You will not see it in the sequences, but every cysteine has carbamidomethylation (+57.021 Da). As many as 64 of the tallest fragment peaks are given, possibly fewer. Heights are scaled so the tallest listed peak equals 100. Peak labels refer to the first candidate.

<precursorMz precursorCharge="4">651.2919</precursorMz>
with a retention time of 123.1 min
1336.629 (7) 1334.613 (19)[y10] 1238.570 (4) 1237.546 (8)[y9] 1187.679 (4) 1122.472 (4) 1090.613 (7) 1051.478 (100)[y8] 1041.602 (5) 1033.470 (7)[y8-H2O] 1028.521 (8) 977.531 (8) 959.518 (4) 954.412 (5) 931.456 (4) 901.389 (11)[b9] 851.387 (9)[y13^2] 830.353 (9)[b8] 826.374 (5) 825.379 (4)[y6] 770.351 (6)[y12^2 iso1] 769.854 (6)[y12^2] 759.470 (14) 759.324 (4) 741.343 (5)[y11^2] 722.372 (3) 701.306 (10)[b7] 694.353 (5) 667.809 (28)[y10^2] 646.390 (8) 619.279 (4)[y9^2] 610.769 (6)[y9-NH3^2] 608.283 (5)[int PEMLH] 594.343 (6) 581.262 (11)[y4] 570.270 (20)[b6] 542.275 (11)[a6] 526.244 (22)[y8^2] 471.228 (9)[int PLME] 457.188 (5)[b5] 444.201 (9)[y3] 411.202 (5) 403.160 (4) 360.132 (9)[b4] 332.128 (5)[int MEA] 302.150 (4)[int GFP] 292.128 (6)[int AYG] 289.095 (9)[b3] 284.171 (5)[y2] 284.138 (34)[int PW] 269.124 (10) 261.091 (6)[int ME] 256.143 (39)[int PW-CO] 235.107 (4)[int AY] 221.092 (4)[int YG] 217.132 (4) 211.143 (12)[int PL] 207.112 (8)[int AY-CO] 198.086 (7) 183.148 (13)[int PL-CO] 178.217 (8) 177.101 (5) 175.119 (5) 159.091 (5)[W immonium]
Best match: AGCAPLMEAYGFPWPEMLHCHK
Estimated confidence: 99%
Modifications: only the fixed ones
Elemental formula: C117H168N30O30S4
Mass error: -1.6 ppm
Bonds covered: 16 of 21
From protein: Secreted frizzled-related protein 5 (SFRP5, Q5T4F7)
Organism: Homo sapiens
Residues the ladder does not order: A1-C3, P15-E16, M17-L18, H21-K22

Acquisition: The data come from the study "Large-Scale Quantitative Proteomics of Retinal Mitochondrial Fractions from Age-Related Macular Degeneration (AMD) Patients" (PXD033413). Source organism: Homo sapiens. Experimental condition: material: retinal pigment epithelium, organelle-enriched fraction; clinical group: no AMD (Minnesota Grading System stage 1). The enzyme used for digestion was trypsin. The mass spectrometer used for acquisition was Orbitrap Fusion Lumos.